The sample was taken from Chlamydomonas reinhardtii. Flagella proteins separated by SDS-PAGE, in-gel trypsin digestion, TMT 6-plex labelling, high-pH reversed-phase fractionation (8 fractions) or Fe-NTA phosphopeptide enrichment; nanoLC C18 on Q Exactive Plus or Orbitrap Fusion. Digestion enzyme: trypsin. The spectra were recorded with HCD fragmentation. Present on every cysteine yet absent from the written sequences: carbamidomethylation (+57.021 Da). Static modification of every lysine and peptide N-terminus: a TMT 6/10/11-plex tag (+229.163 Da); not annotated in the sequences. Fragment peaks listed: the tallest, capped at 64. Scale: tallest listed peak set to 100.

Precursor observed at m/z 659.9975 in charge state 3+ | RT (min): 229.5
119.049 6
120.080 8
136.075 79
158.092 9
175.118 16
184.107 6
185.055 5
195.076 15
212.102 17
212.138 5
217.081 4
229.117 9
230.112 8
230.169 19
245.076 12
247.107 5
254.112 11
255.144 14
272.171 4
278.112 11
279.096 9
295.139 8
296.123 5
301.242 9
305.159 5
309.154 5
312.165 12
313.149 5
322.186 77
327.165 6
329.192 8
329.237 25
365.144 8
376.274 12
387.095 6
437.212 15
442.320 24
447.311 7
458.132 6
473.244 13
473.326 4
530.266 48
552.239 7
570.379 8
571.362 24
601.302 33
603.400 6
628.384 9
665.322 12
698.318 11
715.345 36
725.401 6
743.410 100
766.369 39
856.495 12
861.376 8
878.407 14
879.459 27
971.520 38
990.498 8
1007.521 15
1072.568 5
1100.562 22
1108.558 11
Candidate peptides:
1) VLEGDLDEYNAGGSGPR	high, 99%
Modified residues: only the fixed ones; Precursor mass error: +3.2 ppm; Backbone bonds with an ion: 15 of 16; Species: Chlamydomonas reinhardtii
What each peak is: 136.075 immonium Y; 158.092 y(1)-NH3; 175.118 y(1); 217.081 internal DE-CO; 229.117 internal DL; 230.169 tag ion; 245.076 internal DE; 255.144 y(2)-NH3; 272.171 y(2); 278.112 internal YN; 301.242 a(1); 312.165 y(3)-NH3; 329.192 y(3); 329.237 b(1); 442.320 b(2); 473.244 y(5); 530.266 y(6); 571.362 b(3); 601.302 y(7); 628.384 b(4); 698.318 y(8)-NH3; 715.345 y(8); 725.401 b(5)-H2O; 743.410 b(5); 856.495 b(6); 861.376 y(9)-NH3; 878.407 y(9); 971.520 b(7); 1072.568 a(8); 1100.562 b(8)